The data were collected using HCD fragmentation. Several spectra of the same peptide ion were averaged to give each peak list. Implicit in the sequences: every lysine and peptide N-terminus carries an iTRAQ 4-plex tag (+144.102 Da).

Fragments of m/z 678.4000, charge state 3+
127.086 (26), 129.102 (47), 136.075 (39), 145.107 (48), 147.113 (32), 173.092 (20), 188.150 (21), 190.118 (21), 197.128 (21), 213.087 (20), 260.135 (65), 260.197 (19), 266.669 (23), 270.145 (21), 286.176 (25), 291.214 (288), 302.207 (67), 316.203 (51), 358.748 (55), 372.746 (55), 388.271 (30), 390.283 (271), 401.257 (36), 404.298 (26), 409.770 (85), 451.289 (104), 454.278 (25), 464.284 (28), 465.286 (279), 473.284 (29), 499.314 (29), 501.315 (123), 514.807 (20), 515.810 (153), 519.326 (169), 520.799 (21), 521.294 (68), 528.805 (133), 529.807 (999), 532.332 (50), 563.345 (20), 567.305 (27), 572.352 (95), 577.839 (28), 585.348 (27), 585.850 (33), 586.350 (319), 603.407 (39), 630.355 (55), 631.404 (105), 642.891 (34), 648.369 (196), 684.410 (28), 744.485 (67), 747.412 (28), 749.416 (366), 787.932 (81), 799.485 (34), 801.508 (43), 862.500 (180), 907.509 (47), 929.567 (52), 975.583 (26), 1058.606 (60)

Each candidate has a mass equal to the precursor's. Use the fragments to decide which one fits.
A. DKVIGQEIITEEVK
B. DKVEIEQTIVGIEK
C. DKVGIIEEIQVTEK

Answer: A, DKVIGQEIITEEVK.

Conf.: 0.99
Peak annotations: 291.214 y1 +K | 390.283 y2 +V | 519.326 y3 +E | 648.369 y4 +E | 749.416 y5 +T | 862.500 y6 +I | 975.583 y7 +I | 260.135 b1 +D | 532.332 b2 +K | 266.669 b2^2 | 631.404 b3 +V | 316.203 b3^2 | 744.485 b4 +I | 372.746 b4^2 | 801.508 b5 +G | 401.257 b5^2 | 929.567 b6 +Q | 465.286 b6^2 | 1058.606 b7 +E | 529.807 b7^2 | 586.350 b8^2 +I | 642.891 b9^2 +I | 501.315 y3-H2O | 630.355 y4-H2O | 520.799 b7-H2O^2 | 521.294 b7-NH3^2 | 577.839 b8-NH3^2 | 684.410 b10-H2O^2 | 603.407 a3 | 145.107 tag ion